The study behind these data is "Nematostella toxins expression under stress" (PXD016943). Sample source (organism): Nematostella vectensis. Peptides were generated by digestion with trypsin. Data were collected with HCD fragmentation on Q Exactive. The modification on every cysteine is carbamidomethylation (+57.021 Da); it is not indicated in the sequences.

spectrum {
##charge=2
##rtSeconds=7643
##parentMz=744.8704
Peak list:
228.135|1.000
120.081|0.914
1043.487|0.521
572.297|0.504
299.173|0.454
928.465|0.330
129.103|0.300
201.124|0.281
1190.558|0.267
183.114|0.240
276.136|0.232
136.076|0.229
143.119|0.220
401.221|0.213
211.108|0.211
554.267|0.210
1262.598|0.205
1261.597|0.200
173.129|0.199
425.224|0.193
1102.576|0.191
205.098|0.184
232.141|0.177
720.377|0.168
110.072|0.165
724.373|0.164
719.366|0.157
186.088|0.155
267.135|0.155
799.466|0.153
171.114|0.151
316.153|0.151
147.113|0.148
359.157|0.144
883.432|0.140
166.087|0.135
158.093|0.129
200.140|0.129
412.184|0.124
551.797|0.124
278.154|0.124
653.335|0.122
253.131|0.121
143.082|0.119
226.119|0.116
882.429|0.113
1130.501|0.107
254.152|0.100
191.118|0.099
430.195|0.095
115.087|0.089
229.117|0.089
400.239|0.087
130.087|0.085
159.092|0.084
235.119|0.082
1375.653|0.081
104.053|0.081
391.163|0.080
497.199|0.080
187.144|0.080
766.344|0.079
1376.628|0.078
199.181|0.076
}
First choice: INAFDGFAVEFMK 0.99
Theoretical neutral mass: 1487.7119 Da | Error: +9.6 ppm | Matched intensity: 59% | Cleavages seen: 11 of 12 | Source protein: protein disulfide-isomerase (NEMVEDRAFT_v1g239368, A7RMG9) | Protein positions: 265-277
Ion assignments:
m/z 147.11: y1
m/z 278.15: y2
m/z 425.22: y3
m/z 554.27: y4
m/z 653.34: y5
m/z 724.37: y6
m/z 928.47: y8
m/z 1043.49: y9
m/z 1190.56: y10
m/z 1261.60: y11
m/z 1375.65: y12
m/z 228.14: b2
m/z 299.17: b3
m/z 129.10: y1-H2O
m/z 130.09: y1-NH3
m/z 211.11: b2-NH3
m/z 200.14: a2
m/z 143.12: int AV-CO
m/z 158.09: int NA-CO
m/z 171.11: int AV
m/z 186.09: int NA
m/z 201.12: int VE-CO
m/z 205.10: int GF
m/z 229.12: int VE
m/z 276.14: int GFA
m/z 391.16: int AFDG
m/z 104.05: immonium M
m/z 120.08: immonium F
m/z 1262.60: y11 isotope